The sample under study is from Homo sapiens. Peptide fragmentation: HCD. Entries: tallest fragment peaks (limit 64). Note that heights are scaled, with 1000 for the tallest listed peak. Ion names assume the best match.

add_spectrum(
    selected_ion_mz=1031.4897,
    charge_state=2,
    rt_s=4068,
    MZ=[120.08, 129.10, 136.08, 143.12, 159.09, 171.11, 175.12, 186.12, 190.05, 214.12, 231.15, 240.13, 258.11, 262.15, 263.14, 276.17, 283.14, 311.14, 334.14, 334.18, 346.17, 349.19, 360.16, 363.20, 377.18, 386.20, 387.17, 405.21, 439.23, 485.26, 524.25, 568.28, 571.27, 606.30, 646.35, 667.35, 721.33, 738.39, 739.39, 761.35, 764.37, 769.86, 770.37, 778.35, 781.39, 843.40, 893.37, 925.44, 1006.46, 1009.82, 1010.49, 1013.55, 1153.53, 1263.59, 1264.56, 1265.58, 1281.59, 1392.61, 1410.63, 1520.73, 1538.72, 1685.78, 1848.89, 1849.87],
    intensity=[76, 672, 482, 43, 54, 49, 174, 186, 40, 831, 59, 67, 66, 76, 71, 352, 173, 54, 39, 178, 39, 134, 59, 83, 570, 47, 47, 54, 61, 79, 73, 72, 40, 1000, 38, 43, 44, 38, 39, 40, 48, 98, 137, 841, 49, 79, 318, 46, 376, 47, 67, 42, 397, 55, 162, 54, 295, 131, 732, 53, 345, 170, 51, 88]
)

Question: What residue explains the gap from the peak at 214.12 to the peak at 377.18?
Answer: Observed 163.06, residue mass 163.06, matched to tyrosine (Y).

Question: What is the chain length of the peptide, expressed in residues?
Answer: It contains 17 residues.

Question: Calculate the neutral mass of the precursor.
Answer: By the relation M = (m/z − 1.00728) × 2, M is 2060.965 Da.

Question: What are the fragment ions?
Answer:
- 120.08: immonium F
- 136.08: immonium Y
- 159.09: immonium W
- 175.12: y1
- 186.12: a2
- 214.12: b2
- 258.11: int. EQ
- 262.15: y2
- 263.14: int. VY
- 276.17: int. FK
- 283.14: int. YF-CO
- 311.14: int. YF
- 346.17: y3-NH3
- 349.19: a3
- 363.20: y3
- 377.18: b3
- 386.20: int. KEQ
- 405.21: int. FKE
- 439.23: int. YFK
- 524.25: b4
- 568.28: int. YFKE
- 606.30: y5
- 721.33: y6
- 761.35: y13-NH3^2
- 764.37: b6-NH3
- 769.86: y13^2
- 770.37: y13^2 isotope
- 778.35: y7
- 781.39: b6
- 843.40: y14^2
- 893.37: y8
- 1006.46: y9
- 1153.53: y10
- 1264.56: y11-NH3
- 1281.59: y11
- 1392.61: y12-H2O
- 1410.63: y12
- 1538.72: y13
- 1685.78: y14

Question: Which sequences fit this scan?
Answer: [Carbamyl]-AVYFKEQFLDGDGWTSR, probability 0.99

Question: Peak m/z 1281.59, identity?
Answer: The ion observed at m/z 1281.59 is y11. It represents the last 11 residues (QFLDGDGWTSR), charge 1+.

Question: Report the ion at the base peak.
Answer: m/z: 606.30 | Ion: y5 | Description: the last 5 residues (GWTSR), charge 1+